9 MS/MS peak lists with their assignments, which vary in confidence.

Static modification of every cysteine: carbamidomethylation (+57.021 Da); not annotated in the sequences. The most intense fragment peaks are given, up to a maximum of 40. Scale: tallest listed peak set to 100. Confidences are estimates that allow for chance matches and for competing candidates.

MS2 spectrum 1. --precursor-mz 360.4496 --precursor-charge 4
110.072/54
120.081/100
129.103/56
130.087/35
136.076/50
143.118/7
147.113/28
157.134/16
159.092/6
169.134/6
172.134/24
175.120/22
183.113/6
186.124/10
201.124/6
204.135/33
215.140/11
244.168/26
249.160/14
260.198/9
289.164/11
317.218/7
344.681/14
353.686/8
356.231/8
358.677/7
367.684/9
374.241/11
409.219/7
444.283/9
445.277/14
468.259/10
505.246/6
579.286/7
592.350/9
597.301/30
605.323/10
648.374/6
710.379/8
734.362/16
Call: LEVRPDHFAGLGK [confident, 99%]
Chemical formula: C65H103N19O18; Intensity explained: 54%; Observed mass: 1437.769 Da
Fragment assignments: y1+ = 147.11; y2+ = 204.14; y3+ = 317.22; y4+ = 374.24; y5+ = 445.28; y6+ = 592.35; b6+ = 710.38; y1-H2O+ = 129.10; y1-NH3+ = 130.09; y2-H2O+ = 186.12; y4-H2O+ = 356.23; a2+ = 215.14; int(VRPD) = 468.26; imm H = 110.07; imm F = 120.08

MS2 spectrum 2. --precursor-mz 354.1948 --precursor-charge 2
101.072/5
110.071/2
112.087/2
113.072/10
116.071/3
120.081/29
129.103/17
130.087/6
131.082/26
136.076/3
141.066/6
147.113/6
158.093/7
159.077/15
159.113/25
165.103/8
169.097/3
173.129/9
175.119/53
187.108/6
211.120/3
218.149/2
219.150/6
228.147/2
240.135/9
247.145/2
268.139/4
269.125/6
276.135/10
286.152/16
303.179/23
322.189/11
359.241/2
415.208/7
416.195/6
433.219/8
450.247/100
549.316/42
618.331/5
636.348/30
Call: ASGAVFR [possible, 60%]
Observed mass: 706.375 Da
Fragment assignments: y1+ = 175.12; y2+ = 322.19; y5+ = 549.32; y6+ = 636.35; b2+ = 159.08; y1-NH3+ = 158.09; b2-H2O+ = 141.07; b4-H2O+ = 269.13; a2+ = 131.08; int(VF-CO) = 219.15; int(VF) = 247.15; imm R-NH3 = 112.09; imm F = 120.08

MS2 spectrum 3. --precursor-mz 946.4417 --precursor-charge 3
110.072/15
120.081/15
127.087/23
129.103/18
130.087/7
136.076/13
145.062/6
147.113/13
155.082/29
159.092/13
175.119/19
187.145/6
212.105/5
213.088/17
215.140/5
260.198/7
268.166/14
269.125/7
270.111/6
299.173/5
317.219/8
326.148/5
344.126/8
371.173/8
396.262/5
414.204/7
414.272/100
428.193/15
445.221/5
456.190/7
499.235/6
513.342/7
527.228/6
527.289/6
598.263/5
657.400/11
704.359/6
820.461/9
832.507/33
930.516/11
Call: not identified
Observed mass: 2836.303 Da

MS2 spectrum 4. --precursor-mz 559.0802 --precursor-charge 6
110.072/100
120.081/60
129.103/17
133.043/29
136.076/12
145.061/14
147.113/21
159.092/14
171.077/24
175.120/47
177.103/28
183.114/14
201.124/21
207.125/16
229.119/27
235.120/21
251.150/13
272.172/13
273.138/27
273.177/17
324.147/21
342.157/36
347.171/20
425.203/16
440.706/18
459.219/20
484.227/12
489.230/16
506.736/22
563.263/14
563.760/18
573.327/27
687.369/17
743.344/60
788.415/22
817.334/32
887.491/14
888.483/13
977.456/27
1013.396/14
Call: none found
Observed mass: 3348.438 Da

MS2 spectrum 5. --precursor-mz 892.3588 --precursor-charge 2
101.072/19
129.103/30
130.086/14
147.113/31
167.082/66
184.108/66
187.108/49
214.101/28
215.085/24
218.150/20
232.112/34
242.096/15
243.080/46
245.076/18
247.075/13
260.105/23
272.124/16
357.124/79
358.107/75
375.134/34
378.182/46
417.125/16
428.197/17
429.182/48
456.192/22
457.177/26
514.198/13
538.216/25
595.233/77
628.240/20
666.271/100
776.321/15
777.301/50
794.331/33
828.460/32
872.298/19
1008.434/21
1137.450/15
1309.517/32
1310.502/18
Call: no confident match
Observed mass: 1782.703 Da

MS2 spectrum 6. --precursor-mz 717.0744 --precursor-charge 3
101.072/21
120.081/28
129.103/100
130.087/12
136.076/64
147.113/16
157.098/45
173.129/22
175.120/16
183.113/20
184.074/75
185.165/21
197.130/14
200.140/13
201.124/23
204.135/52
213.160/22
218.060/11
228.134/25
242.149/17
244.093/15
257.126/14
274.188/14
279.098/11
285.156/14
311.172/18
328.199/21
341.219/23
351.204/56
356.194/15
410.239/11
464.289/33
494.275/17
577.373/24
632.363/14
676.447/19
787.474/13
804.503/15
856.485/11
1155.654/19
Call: no reliable match
Observed mass: 2148.201 Da

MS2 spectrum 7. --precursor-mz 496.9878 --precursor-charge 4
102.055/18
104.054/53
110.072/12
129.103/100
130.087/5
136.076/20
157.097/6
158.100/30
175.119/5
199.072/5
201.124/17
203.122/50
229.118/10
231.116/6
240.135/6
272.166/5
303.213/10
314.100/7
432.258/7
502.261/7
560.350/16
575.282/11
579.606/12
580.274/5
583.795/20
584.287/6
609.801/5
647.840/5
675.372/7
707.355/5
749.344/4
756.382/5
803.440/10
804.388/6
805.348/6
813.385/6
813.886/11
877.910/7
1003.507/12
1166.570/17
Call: no peptide assigned
Observed mass: 1983.922 Da

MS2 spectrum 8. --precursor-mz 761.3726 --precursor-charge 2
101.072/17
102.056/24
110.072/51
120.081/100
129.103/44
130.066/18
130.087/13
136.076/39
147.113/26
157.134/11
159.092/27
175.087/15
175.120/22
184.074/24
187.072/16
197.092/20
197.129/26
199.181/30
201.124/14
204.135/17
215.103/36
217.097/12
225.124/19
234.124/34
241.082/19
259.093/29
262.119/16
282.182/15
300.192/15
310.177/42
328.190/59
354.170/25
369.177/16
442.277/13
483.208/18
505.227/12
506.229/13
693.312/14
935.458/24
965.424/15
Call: no peptide assigned
Observed mass: 1520.731 Da

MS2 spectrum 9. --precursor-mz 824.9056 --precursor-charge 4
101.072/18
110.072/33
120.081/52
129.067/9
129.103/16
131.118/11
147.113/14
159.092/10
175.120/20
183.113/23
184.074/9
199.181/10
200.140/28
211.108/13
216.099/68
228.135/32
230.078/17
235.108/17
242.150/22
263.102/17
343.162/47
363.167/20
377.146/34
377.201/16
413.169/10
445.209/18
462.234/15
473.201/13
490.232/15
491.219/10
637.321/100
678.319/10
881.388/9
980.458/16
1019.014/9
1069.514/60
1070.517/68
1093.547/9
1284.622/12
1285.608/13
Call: not identified
Observed mass: 3295.593 Da

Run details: Derived from Neurospora crassa. Proteins were subjected to digestion with trypsin. Note that the instrument was Q Exactive.